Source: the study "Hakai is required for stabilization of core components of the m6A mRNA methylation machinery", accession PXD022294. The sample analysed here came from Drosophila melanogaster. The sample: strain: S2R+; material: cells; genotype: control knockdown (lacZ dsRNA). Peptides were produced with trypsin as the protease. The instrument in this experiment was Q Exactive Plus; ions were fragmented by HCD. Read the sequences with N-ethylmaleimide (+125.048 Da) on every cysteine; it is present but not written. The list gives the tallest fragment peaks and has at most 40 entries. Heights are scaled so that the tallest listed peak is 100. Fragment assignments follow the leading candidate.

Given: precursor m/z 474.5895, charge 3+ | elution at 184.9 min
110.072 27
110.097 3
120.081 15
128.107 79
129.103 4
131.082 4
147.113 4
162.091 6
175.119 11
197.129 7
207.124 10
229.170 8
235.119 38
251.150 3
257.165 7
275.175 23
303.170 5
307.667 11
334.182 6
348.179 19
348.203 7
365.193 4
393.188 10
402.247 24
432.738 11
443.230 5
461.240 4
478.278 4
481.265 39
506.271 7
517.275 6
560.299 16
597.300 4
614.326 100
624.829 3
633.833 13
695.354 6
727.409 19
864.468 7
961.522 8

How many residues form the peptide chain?
12 residues long.

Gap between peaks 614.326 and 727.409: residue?
The two peaks differ by 113.083; this matches leucine or isoleucine (L/I), residue mass 113.084.

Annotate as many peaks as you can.
175.119 -> y1, 402.247 -> y3, 517.275 -> y4, 614.326 -> y5, 307.667 -> y5^2, 727.409 -> y6, 864.468 -> y7, 432.738 -> y7^2, 961.522 -> y8, 481.265 -> y8^2, 560.299 -> y10^2, 633.833 -> y11^2, 303.170 -> b2, 461.240 -> b4, 695.354 -> b6, 348.179 -> b6^2, 597.300 -> y5-NH3, 624.829 -> y11-H2O^2, 443.230 -> b4-H2O, 128.107 -> a1, 275.175 -> a2, 207.124 -> internal PH-CO, 235.119 -> internal PH, 251.150 -> internal HL, 348.203 -> internal PHL, 393.188 -> internal SAPH, 110.072 -> immonium H, 120.081 -> immonium F

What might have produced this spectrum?
(ac)-LFSAPHLPDLNR
How sure: fairly confident
Next best: none

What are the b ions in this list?
b2, b4 and b6.

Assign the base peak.
m/z 614.326 = y5; the last 5 residues (PDLNR), charge 1+.